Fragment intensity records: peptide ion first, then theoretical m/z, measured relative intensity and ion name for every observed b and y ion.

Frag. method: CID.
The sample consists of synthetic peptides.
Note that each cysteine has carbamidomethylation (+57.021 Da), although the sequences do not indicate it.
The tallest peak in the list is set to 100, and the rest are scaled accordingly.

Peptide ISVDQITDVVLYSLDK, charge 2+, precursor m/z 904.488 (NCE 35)
262.140 1 y2,
300.192 1 b3,
375.224 3 y3,
415.219 4 b4,
462.256 36 y4,
468.774 1 y8²⁺,
526.287 4 y9²⁺,
543.277 6 b5,
625.319 29 y5,
633.353 1 y11²⁺,
656.361 10 b6,
697.382 3 y12²⁺,
738.403 37 y6,
754.896 3 y13²⁺,
757.409 3 b7,
804.430 7 y14²⁺,
837.472 31 y7,
847.946 9 y15²⁺,
872.436 11 b8,
936.540 13 y8,
971.504 10 b9,
1051.567 23 y9,
1070.573 15 b10,
1152.615 100 y10,
1183.657 10 b11,
1265.699 34 y11,
1346.720 16 b12,
1393.757 13 y12,
1433.752 1 b13,
1508.784 15 y13,
1546.836 1 b14,
1607.853 3 y14,
1661.863 3 b15,
1694.885 2 y15

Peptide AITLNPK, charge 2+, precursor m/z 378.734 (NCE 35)
147.113 1 y1,
185.128 29 b2,
236.150 1 y4²⁺,
244.166 2 y2,
286.176 6 b3,
343.216 2 y6²⁺,
358.208 3 y3,
399.260 1 b4,
471.293 6 y4,
513.303 1 b5,
572.340 100 y5,
610.356 1 b6,
685.424 1 y6

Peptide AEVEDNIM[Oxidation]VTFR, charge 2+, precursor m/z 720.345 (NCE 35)
201.087 1 b2,
300.155 9 b3,
322.187 29 y2,
391.715 1 y6²⁺,
423.235 78 y3,
429.198 12 b4,
448.737 1 y7²⁺,
506.250 1 y8²⁺,
522.303 41 y4,
544.225 13 b5,
570.771 5 y9²⁺,
620.306 100 y10²⁺,
658.268 9 b6,
669.339 85 y5,
684.827 5 y11²⁺,
771.352 30 b7,
782.423 27 y6,
896.466 29 y7,
918.387 16 b8,
1011.493 62 y8,
1017.456 37 b9,
1118.503 20 b10,
1140.535 45 y9,
1239.604 10 y10,
1265.572 6 b11,
1368.646 1 y11

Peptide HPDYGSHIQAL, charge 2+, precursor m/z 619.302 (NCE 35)
203.139 1 y2,
235.119 20 b2,
285.619 1 b5²⁺,
329.135 1 b6²⁺,
331.198 7 y3,
350.146 3 b3,
397.664 6 b7²⁺,
444.282 3 y4,
454.206 9 b8²⁺,
502.246 1 y9²⁺,
513.209 2 b4,
518.236 87 b9²⁺,
550.772 38 y10²⁺,
553.754 100 b10²⁺,
570.231 1 b5,
581.341 3 y5,
657.263 3 b6,
668.373 1 y6,
725.394 2 y7,
794.322 9 b7,
888.457 9 y8,
907.406 23 b8,
1003.484 22 y9,
1035.464 1 b9,
1100.537 11 y10,
1106.501 1 b10